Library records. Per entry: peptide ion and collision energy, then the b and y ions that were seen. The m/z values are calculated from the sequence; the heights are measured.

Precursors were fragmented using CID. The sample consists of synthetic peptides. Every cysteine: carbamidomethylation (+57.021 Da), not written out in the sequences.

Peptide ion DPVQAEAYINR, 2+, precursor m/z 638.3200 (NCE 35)
175.119(1) y1+
213.087(5) b2+
289.162(14) y2+
312.155(32) b3+
318.677(1) y5++
383.198(2) y6++
402.246(24) y3+
440.214(33) b4+
482.746(7) y8++
511.251(34) b5+
532.280(17) y9++
565.309(38) y4+
580.807(12) y10++
711.331(23) b7+
765.389(59) y6+
836.426(100) y7+
874.394(15) b8+
964.485(66) y8+
987.478(10) b9+
1063.553(7) y9+
1101.521(4) b10+
1160.606(1) y10+

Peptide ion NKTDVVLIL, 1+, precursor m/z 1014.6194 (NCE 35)
344.193(1) b3+
358.270(1) y3+
457.338(1) y4+
459.220(1) b4+
556.407(1) y5+
558.288(5) b5+
657.357(13) b6+
671.434(3) y6+
770.441(29) b7+
772.482(1) y7+
883.525(100) b8+
900.576(1) y8+

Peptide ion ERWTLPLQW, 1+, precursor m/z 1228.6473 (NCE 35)
446.240(1) y3+
472.230(3) b3+
543.293(28) y4+
573.278(4) b4+
656.377(6) y5+
686.362(10) b5+
757.424(1) y6+
783.415(1) b6+
896.499(10) b7+
943.504(3) y7+
1024.557(55) b8+
1099.605(100) y8+

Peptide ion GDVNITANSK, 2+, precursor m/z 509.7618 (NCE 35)
147.113(3) y1+
173.056(3) b2+
234.145(13) y2+
260.640(2) y5++
272.124(14) b3+
317.182(1) y6++
348.188(11) y3+
374.203(3) y7++
386.167(15) b4+
419.225(21) y4+
423.738(60) y8++
481.251(19) y9++
499.251(49) b5+
520.273(100) y5+
600.299(14) b6+
633.357(43) y6+
671.336(8) b7+
747.400(73) y7+
785.379(12) b8+
846.468(7) y8+
872.411(14) b9+
961.495(1) y9+

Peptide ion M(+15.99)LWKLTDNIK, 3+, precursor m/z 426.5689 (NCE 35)
147.113(1) y1+
245.137(1) y4++
260.197(1) y2+
261.127(10) b2+
288.154(2) b4++
295.661(5) y5++
344.696(6) b5++
352.203(6) y6++
374.240(6) y3+
416.250(14) y7++
447.206(6) b3+
452.733(2) b7++
489.267(21) y4+
509.290(100) y8++
509.755(100) b8++
565.832(14) y9++
566.297(12) b9++
575.301(8) b4+
590.314(24) y5+
688.385(3) b5+
703.398(7) y6+
789.433(1) b6+
831.493(1) y7+
904.460(1) b7+
1018.503(1) b8+